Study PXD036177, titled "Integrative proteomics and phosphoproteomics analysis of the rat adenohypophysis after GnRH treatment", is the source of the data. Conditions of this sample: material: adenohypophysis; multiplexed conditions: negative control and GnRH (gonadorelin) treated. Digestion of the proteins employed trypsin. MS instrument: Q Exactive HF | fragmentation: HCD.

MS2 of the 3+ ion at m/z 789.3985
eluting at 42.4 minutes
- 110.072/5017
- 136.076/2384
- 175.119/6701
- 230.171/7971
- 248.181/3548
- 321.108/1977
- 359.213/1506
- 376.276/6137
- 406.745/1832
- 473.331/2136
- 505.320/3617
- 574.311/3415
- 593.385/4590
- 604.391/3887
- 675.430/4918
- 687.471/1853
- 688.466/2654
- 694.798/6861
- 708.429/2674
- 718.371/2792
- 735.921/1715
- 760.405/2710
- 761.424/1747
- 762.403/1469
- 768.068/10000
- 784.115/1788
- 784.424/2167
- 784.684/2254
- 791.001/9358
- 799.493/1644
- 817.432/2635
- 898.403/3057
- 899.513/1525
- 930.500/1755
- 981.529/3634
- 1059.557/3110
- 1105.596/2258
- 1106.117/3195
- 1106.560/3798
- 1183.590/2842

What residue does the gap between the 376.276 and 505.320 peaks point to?
A gap of 129.044 fits glutamate (E), residue mass 129.043.

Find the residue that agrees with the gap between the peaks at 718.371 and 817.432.
The spacing comes out at 99.061. That corresponds to valine (V), residue mass 99.068.

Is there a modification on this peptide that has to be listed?
Yes, as follows: a TMT 6/10/11-plex tag on the N-terminus, carbamidomethylation on C8, oxidation on M10 and a TMT 6/10/11-plex tag on K16.

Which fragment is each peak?
precursor-CH4SO+++ (768.068), intact tag (230.171), y1 (376.276), imm(H) (110.072), y4 (675.430), y3 (604.391), y2 (505.320), y8++ (574.311), b7 (1059.557), precursor++ (1183.590), b4 (718.371), b5 (817.432), y5++ (406.745), b6 (930.500), y6 (899.513), b1 (359.213)

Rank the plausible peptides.
* [TMT6plex]-EFPDVLEC[Carbamidomethyl]TM[Oxidation]SHAVEK[TMT6plex], probability 0.99

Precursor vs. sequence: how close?
Calc. m/z 789.3973, error +1.6 ppm.

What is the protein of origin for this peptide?
Glutamate--cysteine ligase regulatory subunit (Gclm, P48508), residues 65 to 80.

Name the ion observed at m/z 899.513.
The ion at m/z 899.513 is y6, corresponding to the last 6 residues (SHAVEK), charge 1+.

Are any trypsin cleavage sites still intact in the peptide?
None present.